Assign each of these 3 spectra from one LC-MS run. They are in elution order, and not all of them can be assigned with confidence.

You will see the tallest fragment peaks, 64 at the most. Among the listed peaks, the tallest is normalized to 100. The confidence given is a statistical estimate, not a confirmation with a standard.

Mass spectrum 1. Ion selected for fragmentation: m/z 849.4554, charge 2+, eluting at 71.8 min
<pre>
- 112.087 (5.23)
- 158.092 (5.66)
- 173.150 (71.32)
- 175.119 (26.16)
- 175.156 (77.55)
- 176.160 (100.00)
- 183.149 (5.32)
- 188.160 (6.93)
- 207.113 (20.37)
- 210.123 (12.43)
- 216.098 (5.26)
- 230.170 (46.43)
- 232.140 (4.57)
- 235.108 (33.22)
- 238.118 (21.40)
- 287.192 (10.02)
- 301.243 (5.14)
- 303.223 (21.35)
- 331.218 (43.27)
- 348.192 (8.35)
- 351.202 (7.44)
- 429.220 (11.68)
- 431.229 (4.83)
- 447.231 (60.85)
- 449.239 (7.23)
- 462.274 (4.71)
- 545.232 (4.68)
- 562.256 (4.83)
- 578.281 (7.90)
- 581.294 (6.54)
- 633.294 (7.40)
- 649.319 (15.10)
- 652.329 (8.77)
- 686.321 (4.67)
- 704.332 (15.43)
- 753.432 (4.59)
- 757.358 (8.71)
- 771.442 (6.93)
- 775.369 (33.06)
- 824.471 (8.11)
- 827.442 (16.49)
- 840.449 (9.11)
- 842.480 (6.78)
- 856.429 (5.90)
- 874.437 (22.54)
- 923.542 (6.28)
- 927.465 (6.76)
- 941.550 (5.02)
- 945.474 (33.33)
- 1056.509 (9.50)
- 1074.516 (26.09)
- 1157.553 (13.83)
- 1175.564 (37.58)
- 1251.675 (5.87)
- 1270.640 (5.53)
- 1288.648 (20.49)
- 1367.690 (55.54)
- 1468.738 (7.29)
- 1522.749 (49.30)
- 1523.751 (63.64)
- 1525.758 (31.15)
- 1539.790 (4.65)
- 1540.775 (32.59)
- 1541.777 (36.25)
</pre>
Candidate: no peptide assigned

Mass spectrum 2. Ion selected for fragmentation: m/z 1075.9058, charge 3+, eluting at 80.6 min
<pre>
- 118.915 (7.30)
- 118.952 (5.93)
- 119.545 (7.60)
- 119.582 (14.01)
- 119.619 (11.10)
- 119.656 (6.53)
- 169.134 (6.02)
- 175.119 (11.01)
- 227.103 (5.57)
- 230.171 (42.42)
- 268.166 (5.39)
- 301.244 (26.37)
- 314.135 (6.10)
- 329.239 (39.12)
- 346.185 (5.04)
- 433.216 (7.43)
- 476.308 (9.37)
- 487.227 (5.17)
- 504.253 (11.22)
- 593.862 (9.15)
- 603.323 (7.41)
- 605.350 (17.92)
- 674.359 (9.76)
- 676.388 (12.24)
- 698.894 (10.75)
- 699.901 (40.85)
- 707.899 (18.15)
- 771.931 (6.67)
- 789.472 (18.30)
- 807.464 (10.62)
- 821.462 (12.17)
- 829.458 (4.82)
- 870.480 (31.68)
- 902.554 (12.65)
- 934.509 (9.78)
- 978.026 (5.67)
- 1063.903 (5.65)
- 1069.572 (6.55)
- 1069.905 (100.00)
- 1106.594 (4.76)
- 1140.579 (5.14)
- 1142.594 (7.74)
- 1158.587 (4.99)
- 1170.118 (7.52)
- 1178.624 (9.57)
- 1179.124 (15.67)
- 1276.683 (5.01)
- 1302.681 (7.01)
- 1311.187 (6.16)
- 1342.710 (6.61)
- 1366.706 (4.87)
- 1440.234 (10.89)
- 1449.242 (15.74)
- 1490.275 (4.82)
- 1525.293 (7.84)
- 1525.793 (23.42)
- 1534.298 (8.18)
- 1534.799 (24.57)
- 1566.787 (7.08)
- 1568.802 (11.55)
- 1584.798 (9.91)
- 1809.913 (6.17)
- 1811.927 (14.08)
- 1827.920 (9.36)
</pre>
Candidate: unassigned

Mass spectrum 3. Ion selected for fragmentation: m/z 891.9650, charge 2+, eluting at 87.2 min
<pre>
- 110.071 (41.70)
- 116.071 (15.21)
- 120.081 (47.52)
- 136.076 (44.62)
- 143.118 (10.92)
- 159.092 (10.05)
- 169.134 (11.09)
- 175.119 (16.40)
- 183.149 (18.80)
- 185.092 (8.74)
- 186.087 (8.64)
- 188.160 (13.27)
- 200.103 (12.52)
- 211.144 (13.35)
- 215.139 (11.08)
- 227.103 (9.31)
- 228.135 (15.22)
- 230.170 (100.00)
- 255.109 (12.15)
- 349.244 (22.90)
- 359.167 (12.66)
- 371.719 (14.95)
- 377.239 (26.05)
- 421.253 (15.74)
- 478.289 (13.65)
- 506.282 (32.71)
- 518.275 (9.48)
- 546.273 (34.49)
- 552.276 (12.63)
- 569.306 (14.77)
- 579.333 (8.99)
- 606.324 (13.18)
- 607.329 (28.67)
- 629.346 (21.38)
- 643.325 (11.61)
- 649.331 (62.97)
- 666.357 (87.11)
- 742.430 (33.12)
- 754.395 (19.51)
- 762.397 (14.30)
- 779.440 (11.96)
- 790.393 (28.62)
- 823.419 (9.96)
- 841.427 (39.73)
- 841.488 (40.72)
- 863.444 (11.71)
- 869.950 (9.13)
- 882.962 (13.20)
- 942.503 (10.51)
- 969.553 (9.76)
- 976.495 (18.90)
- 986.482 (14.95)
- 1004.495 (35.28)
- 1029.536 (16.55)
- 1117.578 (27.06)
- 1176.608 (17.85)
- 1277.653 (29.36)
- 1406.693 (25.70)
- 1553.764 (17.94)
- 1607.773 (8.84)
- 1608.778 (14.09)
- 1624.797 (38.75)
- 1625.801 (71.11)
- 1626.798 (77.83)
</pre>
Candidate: [+229.1629]-FETFSYLPPLSD[-18.0106]R, 0.75 or [+229.1629]-FETFSYLPPLS[-18.0106]DR, 0.15
The site of the modification is ambiguous.
What each peak is (best match):
ion	m/z
imm(F)	120.08
imm(Y)	136.08
y1	175.12
int. LP-CO	183.15
int. LP	211.14
whole tag	230.17
y2-NH3	255.11
a1	349.24
y3	359.17
b1	377.24
a2	478.29
b2	506.28
y5-NH3	552.28
y5	569.31
a3	579.33
b3	607.33
y6-NH3	649.33
y6	666.36
b4	754.40
y7	779.44
b5-H2O	823.42
b5	841.43
prec-H2O 2+	882.96
y8	942.50
a6	976.50
b6-H2O	986.48
b6	1004.50
y9	1029.54
b7	1117.58
y10	1176.61
y11	1277.65
y12	1406.69

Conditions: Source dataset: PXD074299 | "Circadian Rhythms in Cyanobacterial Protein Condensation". Organism of origin: Synechococcus elongatus PCC 7942 = FACHB-805. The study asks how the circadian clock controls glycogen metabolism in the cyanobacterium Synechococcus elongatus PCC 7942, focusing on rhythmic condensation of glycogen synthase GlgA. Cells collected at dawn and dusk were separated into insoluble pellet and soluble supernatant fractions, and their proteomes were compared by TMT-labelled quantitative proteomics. Experimental condition: strain: PCC 7942; time: dawn; extract: insoluble pellet fraction. Cleavage enzyme: trypsin. Fragmentation was carried out by HCD, with Orbitrap Fusion Lumos as the instrument.